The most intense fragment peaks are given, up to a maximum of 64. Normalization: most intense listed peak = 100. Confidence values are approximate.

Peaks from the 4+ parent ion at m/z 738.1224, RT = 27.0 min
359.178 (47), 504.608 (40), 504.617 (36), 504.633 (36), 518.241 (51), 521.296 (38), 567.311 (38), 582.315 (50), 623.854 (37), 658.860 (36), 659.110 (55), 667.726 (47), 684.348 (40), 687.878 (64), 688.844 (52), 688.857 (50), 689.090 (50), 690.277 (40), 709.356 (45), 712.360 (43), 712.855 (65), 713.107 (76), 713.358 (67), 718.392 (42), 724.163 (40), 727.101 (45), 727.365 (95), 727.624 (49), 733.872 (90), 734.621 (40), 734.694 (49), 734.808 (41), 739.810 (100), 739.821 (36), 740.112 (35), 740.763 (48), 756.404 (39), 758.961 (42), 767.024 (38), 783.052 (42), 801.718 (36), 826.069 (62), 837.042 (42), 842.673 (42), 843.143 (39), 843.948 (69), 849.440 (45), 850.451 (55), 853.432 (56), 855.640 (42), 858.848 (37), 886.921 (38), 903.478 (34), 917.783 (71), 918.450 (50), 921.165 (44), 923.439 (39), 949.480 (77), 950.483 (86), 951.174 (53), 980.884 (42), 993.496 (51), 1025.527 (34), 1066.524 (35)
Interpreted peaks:
y9++ 623.854
y10++ +Q 687.878
y11++ +H 756.404
y11+++ 504.608
y12++ +W 849.440
y14++ +AE 949.480
y16++ +FS 1066.524
y19+++ +DQT 826.069
y21+++ +KF 917.783
y22++++ +P 712.855
b6++ 359.178
b9-NH3++ 518.241
parent-NH3++++ 733.872
y22++++ isotope 713.107
y22++++ 2nd isotope 713.358
Match: TPKFDQTFSAEWHQWKSTHRRLY (90%)
PTMs: none
Elemental formula: C136H193N39O36
Theoretical neutral mass: 2948.4470 Da
Error: +4.6 ppm
Bond coverage: 10 of 22
Organism: Mus musculus
Observed mass: 2948.460 Da
Order not shown by the fragments: K3-F4, D5-Q6, F8-S9, A10-E11, W15-Y23

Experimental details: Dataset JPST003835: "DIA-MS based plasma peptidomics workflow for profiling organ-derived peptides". The biological material was derived from Mus musculus. A protease was not used on the sample before the peptides were measured. Instrument: timsTOF HT.